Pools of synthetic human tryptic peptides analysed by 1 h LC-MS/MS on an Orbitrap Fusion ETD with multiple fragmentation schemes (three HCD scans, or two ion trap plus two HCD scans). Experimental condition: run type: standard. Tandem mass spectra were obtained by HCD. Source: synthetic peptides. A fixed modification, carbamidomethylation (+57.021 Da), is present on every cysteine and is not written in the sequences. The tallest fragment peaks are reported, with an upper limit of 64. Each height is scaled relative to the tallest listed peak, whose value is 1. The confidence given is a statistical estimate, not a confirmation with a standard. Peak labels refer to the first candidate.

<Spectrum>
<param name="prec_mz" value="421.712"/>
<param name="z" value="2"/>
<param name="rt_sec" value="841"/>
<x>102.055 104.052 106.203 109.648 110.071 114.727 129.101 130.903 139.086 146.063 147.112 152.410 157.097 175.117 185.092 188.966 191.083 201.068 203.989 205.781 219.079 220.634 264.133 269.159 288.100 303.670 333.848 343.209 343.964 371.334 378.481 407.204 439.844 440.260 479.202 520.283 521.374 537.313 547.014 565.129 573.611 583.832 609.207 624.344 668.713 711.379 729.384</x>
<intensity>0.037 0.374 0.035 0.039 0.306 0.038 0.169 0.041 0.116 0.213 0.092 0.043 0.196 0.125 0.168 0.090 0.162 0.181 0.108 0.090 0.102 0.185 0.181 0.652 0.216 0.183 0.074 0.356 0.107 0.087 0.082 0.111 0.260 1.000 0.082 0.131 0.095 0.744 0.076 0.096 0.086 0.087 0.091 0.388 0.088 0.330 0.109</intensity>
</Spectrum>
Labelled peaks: 104.052 -> imm. M, 157.097 -> int. SP-CO, 175.117 -> y1, 185.092 -> int. SP, 191.083 -> a2, 201.068 -> b2-H2O, 219.079 -> b2, 220.634 -> y4++, 269.159 -> y5++, 288.100 -> b3-H2O, 303.670 -> y6-H2O++, 343.209 -> y3, 440.260 -> y4, 520.283 -> y5-NH3, 537.313 -> y5, 624.344 -> y6, 711.379 -> y7
Peptide call: MSSPPPAR
How sure: almost certain, 99%
Modified residues: none | Elemental formula: C35H59N11O11S | Calculated monoisotopic mass: 841.4116 Da | Bonds covered: 6 of 7